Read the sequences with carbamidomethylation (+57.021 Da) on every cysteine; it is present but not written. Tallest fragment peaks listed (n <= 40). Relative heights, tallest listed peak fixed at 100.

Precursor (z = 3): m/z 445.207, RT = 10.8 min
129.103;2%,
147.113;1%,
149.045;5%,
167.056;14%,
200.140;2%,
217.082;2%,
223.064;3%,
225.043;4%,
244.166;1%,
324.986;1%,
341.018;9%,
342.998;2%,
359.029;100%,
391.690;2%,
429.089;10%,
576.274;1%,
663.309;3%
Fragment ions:
129.10: y1-H2O
147.11: y1
217.08: a2
244.17: y2
576.27: y5
Top hit: DENKVDGM[Oxidation]NAPK - high, 90%
Modified residues: oxidation on M8
Share of listed intensity explained: 5%
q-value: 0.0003
Organism: Homo sapiens
Observed mass: 1332.599 Da
Order not fixed by the main ion series: D1-G7, M8-A10

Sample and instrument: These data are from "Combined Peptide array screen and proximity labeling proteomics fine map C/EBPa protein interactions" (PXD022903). organism=Homo sapiens. Conditions of this sample: strain: NB4; material: cells; genotype: BirA* ligase only (control); extract: neutravidin pulldown of biotinylated proteins; method: BioID, label-free DDA, Q Exactive HF-X. Enzyme: trypsin. How were the ions fragmented? By HCD.